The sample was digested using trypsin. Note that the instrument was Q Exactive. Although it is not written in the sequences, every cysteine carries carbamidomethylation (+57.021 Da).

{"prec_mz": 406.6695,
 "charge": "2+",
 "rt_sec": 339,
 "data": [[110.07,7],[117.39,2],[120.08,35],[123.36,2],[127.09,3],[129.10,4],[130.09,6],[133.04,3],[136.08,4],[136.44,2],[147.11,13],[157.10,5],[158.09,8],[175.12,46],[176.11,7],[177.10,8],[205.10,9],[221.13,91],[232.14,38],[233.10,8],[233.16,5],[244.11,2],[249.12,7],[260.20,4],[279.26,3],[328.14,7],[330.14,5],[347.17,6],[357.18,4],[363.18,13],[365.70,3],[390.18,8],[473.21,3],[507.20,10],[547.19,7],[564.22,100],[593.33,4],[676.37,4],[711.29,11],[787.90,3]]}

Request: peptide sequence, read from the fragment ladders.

The precursor at m/z 406.6695, charge 2+, has a neutral mass of 811.324 Da.

For the y series, read from the C-terminus and start from water plus a proton (19.018):
y1 175.12: +156.10 = R
y2 232.14: +57.02 = G
y3 347.17: +115.03 = D
y4 507.20: +160.03 = C(+57.02)
y5 564.22: +57.02 = G
y6 711.29: +147.07 = F
Gap from the last y ion to MH+: 101.04 = T

Peptide: TFGCDGR | calculated mass: 811.328 Da.

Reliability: high
What each peak is: 120.08 imm. F, 133.04 imm. C(cam), 158.09 y1-NH3, 175.12 y1, 221.13 a2, 232.14 y2, 249.12 b2, 330.14 y3-NH3, 347.17 y3, 507.20 y4, 547.19 y5-NH3, 564.22 y5, 711.29 y6